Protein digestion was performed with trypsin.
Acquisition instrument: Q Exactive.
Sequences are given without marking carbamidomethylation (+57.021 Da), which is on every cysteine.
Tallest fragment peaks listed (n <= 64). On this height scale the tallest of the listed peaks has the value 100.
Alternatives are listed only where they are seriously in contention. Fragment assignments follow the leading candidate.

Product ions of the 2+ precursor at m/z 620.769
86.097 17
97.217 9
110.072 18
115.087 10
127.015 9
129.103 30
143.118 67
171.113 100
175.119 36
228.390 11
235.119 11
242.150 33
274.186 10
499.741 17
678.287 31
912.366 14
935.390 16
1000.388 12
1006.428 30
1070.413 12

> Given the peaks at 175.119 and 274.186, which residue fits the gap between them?
Gap: 99.067 | Match: valine (V) | Residue mass: 99.068

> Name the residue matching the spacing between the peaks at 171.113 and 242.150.
The match is alanine (A): gap 71.037, residue mass 71.037.

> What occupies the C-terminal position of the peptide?
Arginine, i.e. R.

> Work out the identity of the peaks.
171.113 (b2), 143.118 (a2), 175.119 (y1), 242.150 (b3), 678.287 (b7), 1006.428 (y9-CH4SO), 935.390 (y8-CH4SO), 912.366 (y7), 1070.413 (y9), 274.186 (y2)

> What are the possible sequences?
1. VAASSM[Oxidation]DECVR: 0.99